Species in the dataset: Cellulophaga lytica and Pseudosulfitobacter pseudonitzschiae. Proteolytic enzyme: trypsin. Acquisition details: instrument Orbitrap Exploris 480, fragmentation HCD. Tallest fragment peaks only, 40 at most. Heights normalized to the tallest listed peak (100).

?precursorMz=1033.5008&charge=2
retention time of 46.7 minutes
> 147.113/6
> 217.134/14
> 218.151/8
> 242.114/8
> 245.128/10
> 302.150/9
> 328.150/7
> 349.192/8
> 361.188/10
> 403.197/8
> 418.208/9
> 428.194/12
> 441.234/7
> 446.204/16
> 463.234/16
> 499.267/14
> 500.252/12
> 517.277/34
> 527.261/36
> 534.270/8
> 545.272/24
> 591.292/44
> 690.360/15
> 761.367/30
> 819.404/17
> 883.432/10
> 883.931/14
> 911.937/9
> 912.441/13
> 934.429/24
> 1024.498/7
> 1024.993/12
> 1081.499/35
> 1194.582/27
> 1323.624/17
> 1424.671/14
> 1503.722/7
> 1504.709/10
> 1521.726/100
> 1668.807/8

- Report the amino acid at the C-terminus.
  K, lysine.

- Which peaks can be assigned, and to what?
  m/z 147.113: y1 +K
m/z 218.151: y2 +A
m/z 349.192: y3 +M
m/z 463.234: y4 +N
m/z 534.270: y5 +A
m/z 591.292: y6 +G
m/z 690.360: y7 +V
m/z 819.404: y8 +E
m/z 934.429: y9 +D
m/z 1081.499: y10 +F
m/z 1194.582: y11 +L
m/z 1323.624: y12 +E
m/z 1424.671: y13 +T
m/z 1521.726: y14 +P
m/z 761.367: y14++
m/z 1668.807: y15 +F
m/z 883.432: y16++ +P
m/z 911.937: y17++ +G
m/z 545.272: b6
m/z 446.204: y4-NH3
m/z 1503.722: y14-H2O
m/z 1504.709: y14-NH3
m/z 527.261: b6-H2O
m/z 517.277: a6
m/z 1024.498: p-H2O++
m/z 1024.993: p-NH3++
m/z 217.134: internal PF-CO
m/z 242.114: internal SGP
m/z 245.128: internal PF
m/z 302.150: internal GPF
m/z 328.150: internal PTE
m/z 441.234: internal PTEL
m/z 883.931: y16++ 13C
m/z 912.441: y17++ 13C

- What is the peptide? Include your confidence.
  VGSGPFPTELFDEVGANMAK, firm, 99%

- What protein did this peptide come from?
  Adenylosuccinate synthetase (purA, F0RH76, Cellulophaga lytica), residues 273 to 292.

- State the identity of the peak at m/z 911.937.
  m/z 911.937 is y17++: the last 17 residues (GPFPTELFDEVGANMAK), charge 2+.

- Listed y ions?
  y1, y2, y3, y4, y5, y6, y7, y8, y9, y10, y11, y12, y13, y14, y15, y16 and y17.